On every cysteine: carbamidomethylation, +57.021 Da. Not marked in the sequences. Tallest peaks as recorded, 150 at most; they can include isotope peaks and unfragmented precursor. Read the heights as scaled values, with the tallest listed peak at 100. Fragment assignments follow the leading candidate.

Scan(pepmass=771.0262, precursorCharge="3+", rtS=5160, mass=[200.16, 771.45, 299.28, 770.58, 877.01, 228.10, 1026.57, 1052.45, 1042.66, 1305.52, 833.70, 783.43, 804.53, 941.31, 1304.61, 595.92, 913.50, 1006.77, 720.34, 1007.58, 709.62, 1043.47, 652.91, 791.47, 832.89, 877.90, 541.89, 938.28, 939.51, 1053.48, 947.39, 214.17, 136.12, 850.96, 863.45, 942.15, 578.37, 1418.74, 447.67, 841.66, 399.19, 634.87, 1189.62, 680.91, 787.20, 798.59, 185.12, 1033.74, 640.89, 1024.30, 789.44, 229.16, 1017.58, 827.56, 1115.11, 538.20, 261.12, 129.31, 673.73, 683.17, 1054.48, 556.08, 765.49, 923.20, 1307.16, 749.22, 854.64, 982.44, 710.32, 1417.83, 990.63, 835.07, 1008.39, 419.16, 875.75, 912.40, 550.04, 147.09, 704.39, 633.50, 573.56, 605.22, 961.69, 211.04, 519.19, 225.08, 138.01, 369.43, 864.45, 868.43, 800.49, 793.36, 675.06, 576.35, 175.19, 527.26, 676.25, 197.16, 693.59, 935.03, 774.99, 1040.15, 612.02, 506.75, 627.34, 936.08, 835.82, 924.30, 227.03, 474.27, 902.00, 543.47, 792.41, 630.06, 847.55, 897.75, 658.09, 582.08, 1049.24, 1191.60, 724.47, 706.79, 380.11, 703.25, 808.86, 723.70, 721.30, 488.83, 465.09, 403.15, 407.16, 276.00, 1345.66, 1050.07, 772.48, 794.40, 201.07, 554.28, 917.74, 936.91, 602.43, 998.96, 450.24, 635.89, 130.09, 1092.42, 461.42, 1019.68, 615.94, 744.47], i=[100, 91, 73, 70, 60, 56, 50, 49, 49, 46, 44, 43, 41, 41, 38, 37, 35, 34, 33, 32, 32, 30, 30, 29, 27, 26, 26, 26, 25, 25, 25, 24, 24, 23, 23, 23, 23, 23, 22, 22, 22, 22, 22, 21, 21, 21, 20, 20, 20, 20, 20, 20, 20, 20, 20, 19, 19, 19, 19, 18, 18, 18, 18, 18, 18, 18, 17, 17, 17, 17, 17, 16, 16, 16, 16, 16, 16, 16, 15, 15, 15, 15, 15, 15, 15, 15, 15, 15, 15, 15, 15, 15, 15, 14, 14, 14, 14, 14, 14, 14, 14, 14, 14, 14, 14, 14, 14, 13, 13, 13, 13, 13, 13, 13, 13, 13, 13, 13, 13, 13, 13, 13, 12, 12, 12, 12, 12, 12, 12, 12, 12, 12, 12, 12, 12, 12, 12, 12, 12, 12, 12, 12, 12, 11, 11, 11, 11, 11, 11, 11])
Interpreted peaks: 175.19 (y1 +R), 576.35 (y4 +QCL), 704.39 (y5 +Q), 791.47 (y6 +S), 1052.45 (y8 +NF), 1189.62 (y9 +H), 1304.61 (y10 +N(deam)), 652.91 (y10 2+), 1417.83 (y11 +I), 709.62 (y11 2+), 841.66 (y13 2+ +TY), 877.01 (y14 2+ +A), 941.31 (y15 2+ +E), 1006.77 (y16 2+ +M), 1042.66 (y17 2+ +A), 228.10 (b2 +NL), 299.28 (b3 +A), 804.53 (b14 2+), 200.16 (a2), 136.12 (imm(Y)), 792.41 (y6 M+1), 1053.48 (y8 M+1)
Possible sequences:
1. NLAMEATYIN(deam)HNFSQQCLR, probability 60%
2. NLAMEATYINHN(deam)FSQQCLR, probability 30%
Protein's organism: Homo sapiens; Precursor neutral mass: 2310.057 Da

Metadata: The sample material stems from Homo sapiens. Digested with trypsin. Which instrument and fragmentation? Orbitrap Eclipse and HCD. MS2 resolution: low (0.5 m/z tolerance).